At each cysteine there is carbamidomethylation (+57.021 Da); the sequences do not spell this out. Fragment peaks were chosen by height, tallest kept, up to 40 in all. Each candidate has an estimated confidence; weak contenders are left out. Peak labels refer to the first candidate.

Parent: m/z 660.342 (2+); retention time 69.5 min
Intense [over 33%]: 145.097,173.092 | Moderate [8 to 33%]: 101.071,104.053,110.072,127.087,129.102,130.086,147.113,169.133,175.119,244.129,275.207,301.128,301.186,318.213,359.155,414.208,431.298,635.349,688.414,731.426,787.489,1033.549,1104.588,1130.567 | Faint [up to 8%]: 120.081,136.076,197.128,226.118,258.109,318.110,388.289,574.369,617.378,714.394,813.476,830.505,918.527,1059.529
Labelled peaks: [(147.113, "y(1)"), (318.213, "y(2)"), (431.298, "y(3)"), (617.378, "y(4)"), (731.426, "y(5)"), (173.092, "b(2)"), (244.129, "b(3)"), (359.155, "b(4)"), (129.102, "y(1)-H2O"), (130.086, "y(1)-NH3"), (301.186, "y(2)-NH3"), (714.394, "y(5)-NH3"), (1059.529, "y(8)-NH3"), (1130.567, "y(9)-NH3"), (226.118, "b(3)-H2O"), (145.097, "a(2)"), (258.109, "int AAD"), (301.128, "int NW"), (318.110, "int ADM"), (104.053, "imm M")]
Putative peptide: TAADMVNWLK(carb)K - 0.90
Formula: C58H94N16O17S
Calculated monoisotopic mass: 1318.6704 Da
Intensity explained: 67%
Bond coverage: 8 of 10
Neutral mass: 1318.669 Da
Order taken from the database: T1-A2, M5-V6

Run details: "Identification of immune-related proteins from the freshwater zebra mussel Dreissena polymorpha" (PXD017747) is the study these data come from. Biological source: Dreissena polymorpha. Proteolytic enzyme: trypsin. Run on Q Exactive HF.